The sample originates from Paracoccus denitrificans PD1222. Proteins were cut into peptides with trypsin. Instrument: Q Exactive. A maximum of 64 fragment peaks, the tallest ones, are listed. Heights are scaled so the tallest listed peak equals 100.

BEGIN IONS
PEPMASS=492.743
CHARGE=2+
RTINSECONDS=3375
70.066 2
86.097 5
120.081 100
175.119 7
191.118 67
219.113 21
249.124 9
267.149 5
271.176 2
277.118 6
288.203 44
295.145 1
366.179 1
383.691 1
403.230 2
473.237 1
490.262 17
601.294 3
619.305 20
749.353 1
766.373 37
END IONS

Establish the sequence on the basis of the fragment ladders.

Neutral precursor mass: 983.471 Da, from m/z 492.743 at charge 2+.

Starting from water plus a proton (19.018), the y series reads from the C-terminus:
y1 175.119: +156.101 = R
y2 288.203: +113.084 = L/I
y3 403.230: +115.027 = D
y4 490.262: +87.032 = S
y5 619.305: +129.043 = E
y6 766.373: +147.068 = F
Delta mass, final y ion to intact peptide (MH+): 218.11 = a gap that fits A + F (order open)

With a proton (1.007) as the starting point, the b ladder from the N-terminus reads:
b2 219.113: +218.106 = a gap that fits A + F (order open)
b3 366.179: +147.066 = F

Partial sequence: <218.106>FESDLR. I and L are not distinguished.

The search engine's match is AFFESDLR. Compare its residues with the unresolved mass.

Gap 218.106 -> AF (218.106)
Peptide mass: 983.471 Da (calculated).

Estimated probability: 0.99
Peak annotations: 175.119: y1; 288.203: y2; 403.230: y3; 490.262: y4; 619.305: y5; 766.373: y6; 383.691: y6^2; 219.113: b2; 366.179: b3; 271.176: y2-NH3; 473.237: y4-NH3; 601.294: y5-H2O; 749.353: y6-NH3; 191.118: a2; 249.124: internal-FE-CO; 267.149: internal-FF-CO; 277.118: internal-FE; 295.145: internal-FF; 86.097: L/I immonium; 120.081: F immonium